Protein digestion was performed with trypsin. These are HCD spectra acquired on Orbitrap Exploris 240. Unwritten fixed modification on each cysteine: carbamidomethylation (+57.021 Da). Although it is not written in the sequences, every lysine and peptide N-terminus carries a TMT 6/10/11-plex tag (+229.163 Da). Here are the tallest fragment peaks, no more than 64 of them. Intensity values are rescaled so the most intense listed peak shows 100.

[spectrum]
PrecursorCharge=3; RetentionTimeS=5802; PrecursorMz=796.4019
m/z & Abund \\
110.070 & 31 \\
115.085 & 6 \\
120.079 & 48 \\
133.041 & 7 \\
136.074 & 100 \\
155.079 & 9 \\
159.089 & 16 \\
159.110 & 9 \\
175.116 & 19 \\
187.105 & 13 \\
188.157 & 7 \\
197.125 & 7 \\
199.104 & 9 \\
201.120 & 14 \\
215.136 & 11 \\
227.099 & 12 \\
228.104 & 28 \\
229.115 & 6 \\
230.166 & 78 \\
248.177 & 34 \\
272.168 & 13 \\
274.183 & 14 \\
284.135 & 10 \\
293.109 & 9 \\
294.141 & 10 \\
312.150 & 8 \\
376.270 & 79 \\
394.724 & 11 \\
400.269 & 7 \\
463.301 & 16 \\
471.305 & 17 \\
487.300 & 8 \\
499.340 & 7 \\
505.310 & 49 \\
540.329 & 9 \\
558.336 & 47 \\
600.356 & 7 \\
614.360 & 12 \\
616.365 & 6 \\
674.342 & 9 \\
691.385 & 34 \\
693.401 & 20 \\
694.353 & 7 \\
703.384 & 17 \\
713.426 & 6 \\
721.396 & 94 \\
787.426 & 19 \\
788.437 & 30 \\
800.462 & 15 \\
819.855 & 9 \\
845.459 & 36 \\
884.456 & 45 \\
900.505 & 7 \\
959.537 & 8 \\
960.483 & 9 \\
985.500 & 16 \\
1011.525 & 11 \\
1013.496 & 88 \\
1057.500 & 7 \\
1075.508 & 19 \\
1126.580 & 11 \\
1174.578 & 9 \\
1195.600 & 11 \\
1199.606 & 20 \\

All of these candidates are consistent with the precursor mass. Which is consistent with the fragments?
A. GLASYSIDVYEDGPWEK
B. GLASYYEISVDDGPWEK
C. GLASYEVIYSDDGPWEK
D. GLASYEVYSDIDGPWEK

B - GLASYYEISVDDGPWEK. Counting the matched b and y ions gives 11 for A, 16 for B, 12 for C and 12 for D.

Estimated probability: 99%
What each peak is:
376.270 y1
505.310 y2
691.385 y3
788.437 y4
394.724 y4(2+)
845.459 y5
960.483 y6
1075.508 y7
1174.578 y8
400.269 b2
471.305 b3
558.336 b4
721.396 b5
884.456 b6
1013.496 b7
1126.580 b8
487.300 y2-18
1057.500 y7-18
540.329 b4-18
703.384 b5-18
1195.600 b9-18
693.401 a5
985.500 a7
155.079 int. GP
159.110 int. SV-28
187.105 int. SV
201.120 int. IS
284.135 int. PW
293.109 int. YE
136.074 immonium Y
159.089 immonium W
230.166 tag ion
Looks chimeric with: SLEDLIFQSLPENASHK, 3+, precursor 796.10. Ions: y3 600.356, b4 674.342, b5 787.426, b6 900.505, y7 1011.525